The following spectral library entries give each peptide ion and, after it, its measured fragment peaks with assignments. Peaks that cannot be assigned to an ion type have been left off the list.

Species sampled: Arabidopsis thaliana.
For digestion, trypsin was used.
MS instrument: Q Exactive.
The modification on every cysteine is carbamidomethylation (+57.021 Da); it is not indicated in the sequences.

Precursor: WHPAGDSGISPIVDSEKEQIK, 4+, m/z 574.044
```text
643.36[100%] y11(2+)
808.34[96%] b8
686.87[94%] y12(2+)
976.49[74%] y8
1075.57[64%] y9
500.27[56%] y4-NH3
429.24[45%] y11(3+)
594.82[39%] y10(2+)
790.32[37%] b8-H2O
538.29[28%] y9(2+)
743.40[24%] y13(2+)
861.46[22%] y7
376.15[16%] b7(2+)
716.36[16%] b20(3+)
921.43[12%] b9
485.20[12%] int(PAGDSG)
664.29[10%] b6
645.40[9%] y5
771.92[7%] y14(2+)
```
Certainty: 99%